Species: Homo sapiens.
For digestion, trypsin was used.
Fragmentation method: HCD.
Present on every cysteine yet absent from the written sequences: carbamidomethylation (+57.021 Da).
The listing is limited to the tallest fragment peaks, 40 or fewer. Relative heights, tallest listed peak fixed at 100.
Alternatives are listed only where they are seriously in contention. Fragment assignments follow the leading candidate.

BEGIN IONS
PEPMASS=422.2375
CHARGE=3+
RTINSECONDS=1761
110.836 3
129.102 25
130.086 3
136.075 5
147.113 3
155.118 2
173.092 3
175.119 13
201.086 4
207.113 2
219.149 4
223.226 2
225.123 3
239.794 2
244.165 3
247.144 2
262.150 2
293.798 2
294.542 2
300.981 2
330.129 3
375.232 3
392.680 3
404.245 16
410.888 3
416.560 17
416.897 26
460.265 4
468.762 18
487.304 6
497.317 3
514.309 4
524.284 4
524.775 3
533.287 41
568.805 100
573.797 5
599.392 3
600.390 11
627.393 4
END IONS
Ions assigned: [(175.119, "y1 +R"), (262.150, "y2 +S"), (375.232, "y3 +L"), (404.245, "y6^2 +YLR"), (468.762, "y7^2 +E"), (533.287, "y8^2 +E"), (568.805, "y9^2 +A"), (514.309, "y4-NH3"), (627.393, "y5-NH3"), (524.284, "y8-H2O^2"), (524.775, "y8-NH3^2"), (416.560, "parent-NH3^3"), (173.092, "int. AE-CO"), (201.086, "int. AE"), (330.129, "int. AEE"), (136.075, "immonium Y"), (416.897, "parent-NH3^3 13C")]
Shortlist:
1. KAEEYLRLSR [0.99]
PTMs: none
Explained intensity: 73%
Bond coverage: 7 of 9
Protein's organism: Homo sapiens